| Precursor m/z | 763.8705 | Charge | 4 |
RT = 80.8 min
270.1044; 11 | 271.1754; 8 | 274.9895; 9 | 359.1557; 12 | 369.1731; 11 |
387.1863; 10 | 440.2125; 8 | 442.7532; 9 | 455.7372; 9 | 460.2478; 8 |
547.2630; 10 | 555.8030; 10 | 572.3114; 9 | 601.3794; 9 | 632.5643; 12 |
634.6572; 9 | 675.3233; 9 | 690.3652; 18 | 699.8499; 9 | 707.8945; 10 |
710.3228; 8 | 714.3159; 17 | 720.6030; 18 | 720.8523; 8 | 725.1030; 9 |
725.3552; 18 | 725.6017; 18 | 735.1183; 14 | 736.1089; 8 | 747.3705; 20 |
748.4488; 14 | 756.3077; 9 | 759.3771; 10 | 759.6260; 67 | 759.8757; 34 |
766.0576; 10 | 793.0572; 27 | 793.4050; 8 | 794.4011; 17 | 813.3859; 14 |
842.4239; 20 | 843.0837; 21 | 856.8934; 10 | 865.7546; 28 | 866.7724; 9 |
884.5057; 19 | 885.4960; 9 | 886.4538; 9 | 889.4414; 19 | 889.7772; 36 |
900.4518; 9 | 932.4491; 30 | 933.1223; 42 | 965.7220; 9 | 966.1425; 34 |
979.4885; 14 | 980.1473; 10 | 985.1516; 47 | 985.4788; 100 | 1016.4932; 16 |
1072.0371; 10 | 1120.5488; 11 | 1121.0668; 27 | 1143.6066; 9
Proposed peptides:
1. VGTEAAFHPIEEYMVHVEEHFQLLAR 0.90
PTMs: none
Precursor error: -12.6 ppm
Matched intensity: 52%
Bond coverage: 11 of 25
Protein: Alpha-(1,6)-fucosyltransferase (FUT8, Q9BYC5)
Protein positions: 370-395
Species: Homo sapiens
Order not shown by the fragments: A6-F7, I10-E12, Y13-V15, H16-E19, H20-R26
Fragment assignments:
- y7, 884.51
- y7^2, 442.75
- y11^3, 460.25
- y14^2, 886.45
- y17^2, 1072.04
- y18^2, 1120.55
- y18^3, 747.37
- y19^3, 793.06
- y21^3, 865.75
- y22^3, 889.44
- y23^3, 932.45
- y24^3, 966.14
- y25^3, 985.15
- b4, 387.19
- b8, 813.39
- b4-18, 369.17
- b5-18, 440.21
- precursor-18^4, 759.38
- precursor-17^4, 759.63
- internal GTEA, 359.16
- precursor-17^4 M+1, 759.88
- y22^3 M+1, 889.78
- y25^3 M+1, 985.48

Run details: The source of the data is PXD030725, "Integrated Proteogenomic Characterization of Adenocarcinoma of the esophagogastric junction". organism=Homo sapiens. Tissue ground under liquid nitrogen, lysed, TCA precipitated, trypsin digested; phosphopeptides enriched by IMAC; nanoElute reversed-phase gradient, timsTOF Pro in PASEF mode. Recorded for this sample: material: esophagogastric junction tissue. enzyme=trypsin.